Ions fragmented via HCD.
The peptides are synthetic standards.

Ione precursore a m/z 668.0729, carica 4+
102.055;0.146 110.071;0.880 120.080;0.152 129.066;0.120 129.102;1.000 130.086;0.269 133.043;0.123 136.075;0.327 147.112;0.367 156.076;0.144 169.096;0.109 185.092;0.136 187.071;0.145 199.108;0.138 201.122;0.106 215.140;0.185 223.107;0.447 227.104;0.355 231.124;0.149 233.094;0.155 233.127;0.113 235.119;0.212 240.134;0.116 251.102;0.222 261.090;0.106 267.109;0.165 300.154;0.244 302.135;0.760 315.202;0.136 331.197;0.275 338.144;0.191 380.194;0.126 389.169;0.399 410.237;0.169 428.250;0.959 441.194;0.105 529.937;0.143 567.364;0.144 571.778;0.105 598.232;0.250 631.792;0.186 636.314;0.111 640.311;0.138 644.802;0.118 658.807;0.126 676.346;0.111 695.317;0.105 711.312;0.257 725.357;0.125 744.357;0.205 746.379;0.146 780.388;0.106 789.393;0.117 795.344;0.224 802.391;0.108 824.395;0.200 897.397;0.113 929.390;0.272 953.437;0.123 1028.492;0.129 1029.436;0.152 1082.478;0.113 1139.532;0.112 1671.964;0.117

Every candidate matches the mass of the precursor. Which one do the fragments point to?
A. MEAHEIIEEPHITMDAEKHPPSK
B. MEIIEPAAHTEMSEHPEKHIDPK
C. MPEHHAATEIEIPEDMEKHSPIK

Choose A, MEAHEIIEEPHITMDAEKHPPSK. The matched b and y ions number 10 for A, 2 for B and 1 for C.

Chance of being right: 99%
Assigned peaks: 102.055 imm E | 110.071 imm H | 129.102 y_1-H2O | 130.086 y_1-NH3 | 147.112 y_1 | 233.094 a_2 | 261.090 b_2 | 331.197 y_3 | 338.144 internal-EAH | 380.194 internal-HEI | 410.237 y_4-H2O | 428.250 y_4 | 529.937 y_14+++ | 598.232 b_5 | 695.317 internal-PHITMD | 711.312 b_6 | 824.395 b_7 | 953.437 b_8 | 1082.478 b_9